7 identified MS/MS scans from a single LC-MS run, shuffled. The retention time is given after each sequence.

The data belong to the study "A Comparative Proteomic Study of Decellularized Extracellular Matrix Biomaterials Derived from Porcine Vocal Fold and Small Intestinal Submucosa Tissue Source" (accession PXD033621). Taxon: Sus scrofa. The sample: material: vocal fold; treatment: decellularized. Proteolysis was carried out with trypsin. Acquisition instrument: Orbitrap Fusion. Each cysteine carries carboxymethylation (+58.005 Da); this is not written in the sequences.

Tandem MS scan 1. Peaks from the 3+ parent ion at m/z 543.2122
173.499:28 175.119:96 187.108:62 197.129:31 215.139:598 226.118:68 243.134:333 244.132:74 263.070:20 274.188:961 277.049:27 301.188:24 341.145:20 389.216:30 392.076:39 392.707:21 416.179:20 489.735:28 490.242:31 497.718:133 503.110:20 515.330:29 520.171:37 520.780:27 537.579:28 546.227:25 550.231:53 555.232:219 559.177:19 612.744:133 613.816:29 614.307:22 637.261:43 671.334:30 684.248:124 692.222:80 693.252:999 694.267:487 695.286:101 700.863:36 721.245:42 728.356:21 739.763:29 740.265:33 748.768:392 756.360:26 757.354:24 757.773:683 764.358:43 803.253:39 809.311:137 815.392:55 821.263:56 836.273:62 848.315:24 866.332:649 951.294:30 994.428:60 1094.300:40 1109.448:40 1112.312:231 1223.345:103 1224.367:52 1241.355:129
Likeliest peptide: IECDDKGDGSCDVR 0.99
Ions assigned:
173.499 28 unassigned
175.119 96 y1
187.108 62 unassigned
197.129 31 unassigned
215.139 598 a2
226.118 68 unassigned
243.134 333 b2
244.132 74 int(DK)
263.070 20 unassigned
274.188 961 y2
277.049 27 int(CD)
301.188 24 unassigned
341.145 20 unassigned
389.216 30 y3
392.076 39 int(CDD)
392.707 21 unassigned
416.179 20 int(DDKG)
489.735 28 unassigned
490.242 31 unassigned
497.718 133 y9^2
503.110 20 unassigned
515.330 29 unassigned
520.171 37 int(CDDK)
520.780 27 unassigned
537.579 28 unassigned
546.227 25 y10-18^2
550.231 53 y4
555.232 219 y10^2
559.177 19 unassigned
612.744 133 y11^2
613.816 29 unassigned
614.307 22 unassigned
637.261 43 y5
671.334 30 unassigned
684.248 124 y12-18^2
692.222 80 unassigned
693.252 999 y12^2
694.267 487 unassigned
695.286 101 unassigned
700.863 36 unassigned
721.245 42 unassigned
728.356 21 unassigned
739.763 29 unassigned
740.265 33 unassigned
748.768 392 y13-18^2
756.360 26 unassigned
757.354 24 unassigned
757.773 683 y13^2
764.358 43 unassigned
803.253 39 unassigned
809.311 137 y7
815.392 55 unassigned
821.263 56 unassigned
836.273 62 unassigned
848.315 24 y8-18
866.332 649 y8
951.294 30 unassigned
994.428 60 y9
1094.300 40 unassigned
1109.448 40 y10
1112.312 231 unassigned
1223.345 103 unassigned
1224.367 52 unassigned
1241.355 129 unassigned
tR = 18.0 min

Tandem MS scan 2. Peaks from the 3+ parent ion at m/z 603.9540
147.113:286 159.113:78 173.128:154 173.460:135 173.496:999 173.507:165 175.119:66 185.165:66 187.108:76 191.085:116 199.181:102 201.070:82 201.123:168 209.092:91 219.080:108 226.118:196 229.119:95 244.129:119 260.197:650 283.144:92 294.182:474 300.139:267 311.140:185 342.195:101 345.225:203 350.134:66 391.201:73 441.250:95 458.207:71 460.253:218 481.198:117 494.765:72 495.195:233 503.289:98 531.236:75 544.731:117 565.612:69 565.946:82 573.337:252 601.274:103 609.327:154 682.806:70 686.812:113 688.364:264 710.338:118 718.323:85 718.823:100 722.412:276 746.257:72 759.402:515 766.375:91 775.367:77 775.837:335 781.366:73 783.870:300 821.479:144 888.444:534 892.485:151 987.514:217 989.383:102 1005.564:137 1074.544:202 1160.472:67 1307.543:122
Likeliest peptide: DKFNECGHVLYADIK 0.99
Ions assigned:
147.113 286 y1
159.113 78 unassigned
173.128 154 unassigned
173.460 135 unassigned
173.496 999 unassigned
173.507 165 unassigned
175.119 66 unassigned
185.165 66 unassigned
187.108 76 unassigned
191.085 116 unassigned
199.181 102 unassigned
201.070 82 unassigned
201.123 168 unassigned
209.092 91 unassigned
219.080 108 unassigned
226.118 196 b2-18
229.119 95 unassigned
244.129 119 b2
260.197 650 y2
283.144 92 unassigned
294.182 474 unassigned
300.139 267 unassigned
311.140 185 unassigned
342.195 101 unassigned
345.225 203 unassigned
350.134 66 int(YAD)
391.201 73 b3
441.250 95 unassigned
458.207 71 unassigned
460.253 218 unassigned
481.198 117 unassigned
494.765 72 unassigned
495.195 233 b8^2
503.289 98 unassigned
531.236 75 unassigned
544.731 117 b9^2
565.612 69 y14^3
565.946 82 y14^3 13C
573.337 252 unassigned
601.274 103 b10^2
609.327 154 y5
682.806 70 b11^2
686.812 113 unassigned
688.364 264 unassigned
710.338 118 y12^2
718.323 85 b12^2
718.823 100 b12^2 13C
722.412 276 y6
746.257 72 unassigned
759.402 515 unassigned
766.375 91 unassigned
775.367 77 y13-17^2
775.837 335 b13^2
781.366 73 unassigned
783.870 300 y13^2
821.479 144 y7
888.444 534 unassigned
892.485 151 unassigned
987.514 217 unassigned
989.383 102 b8
1005.564 137 unassigned
1074.544 202 unassigned
1160.472 67 unassigned
1307.543 122 unassigned
tR = 54.9 min

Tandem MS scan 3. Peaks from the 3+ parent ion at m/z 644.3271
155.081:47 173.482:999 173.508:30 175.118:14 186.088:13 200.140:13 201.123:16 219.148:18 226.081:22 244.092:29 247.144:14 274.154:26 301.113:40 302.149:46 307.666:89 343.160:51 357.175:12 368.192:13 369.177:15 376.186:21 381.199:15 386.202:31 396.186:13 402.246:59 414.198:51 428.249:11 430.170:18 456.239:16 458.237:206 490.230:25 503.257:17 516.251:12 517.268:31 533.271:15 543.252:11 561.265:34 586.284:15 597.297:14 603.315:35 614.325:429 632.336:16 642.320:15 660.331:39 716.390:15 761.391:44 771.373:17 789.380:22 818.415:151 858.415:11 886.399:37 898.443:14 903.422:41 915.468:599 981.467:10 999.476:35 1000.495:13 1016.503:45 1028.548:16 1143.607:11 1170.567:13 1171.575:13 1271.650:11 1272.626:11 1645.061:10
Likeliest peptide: GGADLFVENLPGFPDNIR 0.99
Ions assigned:
155.081 47 int(PG)
173.482 999 unassigned
173.508 30 unassigned
175.118 14 y1
186.088 13 b3
200.140 13 unassigned
201.123 16 unassigned
219.148 18 int(FV-28)
226.081 22 int(EN-18)
244.092 29 int(EN)
247.144 14 int(FV)
274.154 26 unassigned
301.113 40 b4
302.149 46 int(PGF)
307.666 89 y5^2
343.160 51 int(VEN)
357.175 12 int(ENL)
368.192 13 unassigned
369.177 15 unassigned
376.186 21 int(DLF)
381.199 15 y6^2
386.202 31 a5
396.186 13 b5-18
402.246 59 y3
414.198 51 b5
428.249 11 unassigned
430.170 18 unassigned
456.239 16 unassigned
458.237 206 y8^2
490.230 25 int(FVEN)
503.257 17 unassigned
516.251 12 unassigned
517.268 31 y4
533.271 15 a6
543.252 11 b6-18
561.265 34 b6
586.284 15 unassigned
597.297 14 y5-17
603.315 35 unassigned
614.325 429 y5
632.336 16 a7
642.320 15 b7-18
660.331 39 b7
716.390 15 unassigned
761.391 44 y6
771.373 17 b8-18
789.380 22 b8
818.415 151 y7
858.415 11 unassigned
886.399 37 b9-17
898.443 14 y8-17
903.422 41 b9
915.468 599 y8
981.467 10 unassigned
999.476 35 b10-17
1000.495 13 unassigned
1016.503 45 b10
1028.548 16 y9
1143.607 11 unassigned
1170.567 13 b12
1171.575 13 b12 13C
1271.650 11 y11
1272.626 11 unassigned
1645.061 10 unassigned
tR = 116.2 min

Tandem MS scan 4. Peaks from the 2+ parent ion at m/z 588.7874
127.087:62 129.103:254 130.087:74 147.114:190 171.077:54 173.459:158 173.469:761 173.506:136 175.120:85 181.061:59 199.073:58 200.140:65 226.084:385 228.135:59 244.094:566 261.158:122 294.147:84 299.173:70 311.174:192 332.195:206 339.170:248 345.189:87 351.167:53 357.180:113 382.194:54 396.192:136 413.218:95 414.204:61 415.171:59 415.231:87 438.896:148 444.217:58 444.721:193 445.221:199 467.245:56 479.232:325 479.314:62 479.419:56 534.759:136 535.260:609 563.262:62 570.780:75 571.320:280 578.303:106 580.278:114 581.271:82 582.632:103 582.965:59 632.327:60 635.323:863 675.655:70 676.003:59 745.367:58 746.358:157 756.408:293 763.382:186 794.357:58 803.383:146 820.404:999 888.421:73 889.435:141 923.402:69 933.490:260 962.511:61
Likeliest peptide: ENLGQGVM[+15.9949]ANK 0.99
Ions assigned:
127.087 62 unassigned
129.103 254 y1-18
130.087 74 y1-17
147.114 190 y1
171.077 54 unassigned
173.459 158 unassigned
173.469 761 unassigned
173.506 136 unassigned
175.120 85 unassigned
181.061 59 unassigned
199.073 58 unassigned
200.140 65 int(NL-28)
226.084 385 b2-18
228.135 59 int(NL)
244.094 566 b2
261.158 122 y2
294.147 84 unassigned
299.173 70 int(LGQ)
311.174 192 unassigned
332.195 206 y3
339.170 248 b3-18
345.189 87 unassigned
351.167 53 unassigned
357.180 113 b3
382.194 54 y7^2
396.192 136 b4-18
413.218 95 int(NLGQ)
414.204 61 b4
415.171 59 unassigned
415.231 87 y4-64
438.896 148 unassigned
444.217 58 unassigned
444.721 193 unassigned
445.221 199 unassigned
467.245 56 y9^2
479.232 325 y4
479.314 62 unassigned
479.419 56 unassigned
534.759 136 unassigned
535.260 609 unassigned
563.262 62 unassigned
570.780 75 unassigned
571.320 280 y6-64
578.303 106 y5
580.278 114 prec-17^2
581.271 82 b6-18
582.632 103 unassigned
582.965 59 unassigned
632.327 60 unassigned
635.323 863 y6
675.655 70 unassigned
676.003 59 unassigned
745.367 58 unassigned
746.358 157 y7-17
756.408 293 y8-64
763.382 186 y7
794.357 58 unassigned
803.383 146 y8-17
820.404 999 y8
888.421 73 unassigned
889.435 141 unassigned
923.402 69 unassigned
933.490 260 y9
962.511 61 unassigned
tR = 18.5 min

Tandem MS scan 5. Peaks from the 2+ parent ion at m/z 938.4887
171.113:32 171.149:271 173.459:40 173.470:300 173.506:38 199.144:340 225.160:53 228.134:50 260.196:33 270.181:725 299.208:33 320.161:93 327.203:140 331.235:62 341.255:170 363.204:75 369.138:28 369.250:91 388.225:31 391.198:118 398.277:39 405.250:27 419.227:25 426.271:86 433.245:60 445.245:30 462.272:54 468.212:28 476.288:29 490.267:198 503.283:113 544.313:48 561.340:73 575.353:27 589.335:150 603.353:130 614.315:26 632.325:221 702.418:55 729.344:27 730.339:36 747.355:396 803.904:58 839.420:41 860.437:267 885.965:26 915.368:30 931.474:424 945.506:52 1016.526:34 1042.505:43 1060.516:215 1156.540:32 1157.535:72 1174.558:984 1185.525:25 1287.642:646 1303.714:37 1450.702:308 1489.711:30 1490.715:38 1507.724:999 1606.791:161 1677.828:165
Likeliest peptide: VVAVGYINEAIDEGDALK 0.99
Ions assigned:
171.113 32 int(VA)
171.149 271 a2
173.459 40 unassigned
173.470 300 unassigned
173.506 38 unassigned
199.144 340 b2
225.160 53 unassigned
228.134 50 int(IN)
260.196 33 y2
270.181 725 b3
299.208 33 unassigned
320.161 93 int(VGY)
327.203 140 int(VAVG)
331.235 62 y3
341.255 170 a4
363.204 75 unassigned
369.138 28 unassigned
369.250 91 b4
388.225 31 unassigned
391.198 118 int(YIN)
398.277 39 a5
405.250 27 unassigned
419.227 25 unassigned
426.271 86 b5
433.245 60 int(VGYI)
445.245 30 unassigned
462.272 54 unassigned
468.212 28 unassigned
476.288 29 unassigned
490.267 198 unassigned
503.283 113 y5
544.313 48 unassigned
561.340 73 a6
575.353 27 unassigned
589.335 150 b6
603.353 130 unassigned
614.315 26 y6-18
632.325 221 y6
702.418 55 b7
729.344 27 y7-18
730.339 36 unassigned
747.355 396 y7
803.904 58 y15^2
839.420 41 y16^2
860.437 267 y8
885.965 26 unassigned
915.368 30 unassigned
931.474 424 y9
945.506 52 b9
1016.526 34 unassigned
1042.505 43 y10-18
1060.516 215 y10
1156.540 32 y11-18
1157.535 72 y11-17
1174.558 984 y11
1185.525 25 unassigned
1287.642 646 y12
1303.714 37 unassigned
1450.702 308 y13
1489.711 30 y14-18
1490.715 38 y14-18 13C
1507.724 999 y14
1606.791 161 y15
1677.828 165 y16
tR = 98.4 min

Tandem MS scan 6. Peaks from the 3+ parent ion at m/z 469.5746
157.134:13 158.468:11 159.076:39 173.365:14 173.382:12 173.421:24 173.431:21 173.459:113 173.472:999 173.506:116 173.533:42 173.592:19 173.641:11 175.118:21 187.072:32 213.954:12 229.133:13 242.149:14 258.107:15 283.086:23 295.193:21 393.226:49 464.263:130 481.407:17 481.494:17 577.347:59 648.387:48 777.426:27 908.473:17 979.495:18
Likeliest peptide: DAAGIAMEAIAFAR 0.99
Ions assigned:
157.134 13 unassigned
158.468 11 unassigned
159.076 39 a2
173.365 14 unassigned
173.382 12 unassigned
173.421 24 unassigned
173.431 21 unassigned
173.459 113 unassigned
173.472 999 unassigned
173.506 116 unassigned
173.533 42 unassigned
173.592 19 unassigned
173.641 11 unassigned
175.118 21 y1
187.072 32 b2
213.954 12 unassigned
229.133 13 y2-17
242.149 14 int(AGI)
258.107 15 b3
283.086 23 unassigned
295.193 21 unassigned
393.226 49 y3
464.263 130 y4
481.407 17 unassigned
481.494 17 unassigned
577.347 59 y5
648.387 48 y6
777.426 27 y7
908.473 17 y8
979.495 18 y9
tR = 117.0 min

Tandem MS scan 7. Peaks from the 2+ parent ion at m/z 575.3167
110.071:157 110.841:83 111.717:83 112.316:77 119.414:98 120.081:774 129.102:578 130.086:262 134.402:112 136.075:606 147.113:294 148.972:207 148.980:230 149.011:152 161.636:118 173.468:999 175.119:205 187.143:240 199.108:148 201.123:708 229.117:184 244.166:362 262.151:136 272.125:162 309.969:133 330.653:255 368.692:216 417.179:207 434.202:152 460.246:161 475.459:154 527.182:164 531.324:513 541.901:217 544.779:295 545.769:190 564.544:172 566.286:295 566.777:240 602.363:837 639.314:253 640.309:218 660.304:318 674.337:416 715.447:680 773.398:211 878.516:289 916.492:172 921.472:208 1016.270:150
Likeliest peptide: EAAYLAGLVSR 0.99
Ions assigned:
110.071 157 unassigned
110.841 83 unassigned
111.717 83 unassigned
112.316 77 unassigned
119.414 98 unassigned
120.081 774 unassigned
129.102 578 unassigned
130.086 262 unassigned
134.402 112 unassigned
136.075 606 imm(Y)
147.113 294 unassigned
148.972 207 unassigned
148.980 230 unassigned
149.011 152 unassigned
161.636 118 unassigned
173.468 999 unassigned
175.119 205 y1
187.143 240 unassigned
199.108 148 unassigned
201.123 708 unassigned
229.117 184 unassigned
244.166 362 unassigned
262.151 136 y2
272.125 162 b3
309.969 133 unassigned
330.653 255 unassigned
368.692 216 unassigned
417.179 207 b4-18
434.202 152 unassigned
460.246 161 unassigned
475.459 154 unassigned
527.182 164 unassigned
531.324 513 y5
541.901 217 unassigned
544.779 295 unassigned
545.769 190 unassigned
564.544 172 unassigned
566.286 295 unassigned
566.777 240 unassigned
602.363 837 y6
639.314 253 unassigned
640.309 218 unassigned
660.304 318 unassigned
674.337 416 unassigned
715.447 680 y7
773.398 211 unassigned
878.516 289 y8
916.492 172 unassigned
921.472 208 unassigned
1016.270 150 unassigned
tR = 70.5 min